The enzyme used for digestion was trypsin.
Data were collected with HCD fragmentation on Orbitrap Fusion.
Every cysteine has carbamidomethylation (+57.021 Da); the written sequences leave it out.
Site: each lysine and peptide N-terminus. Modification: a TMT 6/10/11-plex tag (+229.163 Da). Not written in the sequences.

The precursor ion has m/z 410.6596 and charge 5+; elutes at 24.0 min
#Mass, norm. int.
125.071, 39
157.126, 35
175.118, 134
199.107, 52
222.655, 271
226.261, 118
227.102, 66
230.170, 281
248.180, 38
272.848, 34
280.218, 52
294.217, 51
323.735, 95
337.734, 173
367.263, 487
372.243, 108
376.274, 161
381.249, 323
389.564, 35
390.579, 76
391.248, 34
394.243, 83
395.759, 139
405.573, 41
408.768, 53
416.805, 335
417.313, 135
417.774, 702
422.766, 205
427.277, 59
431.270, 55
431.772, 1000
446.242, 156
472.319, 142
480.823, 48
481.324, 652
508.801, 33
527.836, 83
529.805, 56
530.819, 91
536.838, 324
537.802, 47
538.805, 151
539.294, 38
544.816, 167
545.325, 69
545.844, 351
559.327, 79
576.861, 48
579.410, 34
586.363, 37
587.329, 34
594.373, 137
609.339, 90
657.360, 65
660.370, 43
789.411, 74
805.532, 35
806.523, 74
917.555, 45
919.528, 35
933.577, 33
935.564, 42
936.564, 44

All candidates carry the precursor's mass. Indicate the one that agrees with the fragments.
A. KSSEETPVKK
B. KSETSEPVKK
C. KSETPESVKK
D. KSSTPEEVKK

Answer: D
Ion types: b and y; matched: 6 for A, 5 for B, 5 for C and 11 for D.

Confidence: very high
Fragment matches: 431.772 b(4)^2 | 481.324 y(4)^2 | 545.844 y(5)^2 | 416.805 y(3)^2 | 536.838 y(5)-18^2 | 381.249 b(3)^2 | 230.170 intact tag | 422.766 b(4)-18^2 | 337.734 b(2)^2 | 544.816 b(6)^2 | 376.274 y(1) | 472.319 y(4)-18^2 | 594.373 y(6)^2 | 372.243 b(3)-18^2 | 609.339 b(7)^2 | 227.102 int PE | 199.107 int TP | 294.217 b(1)^2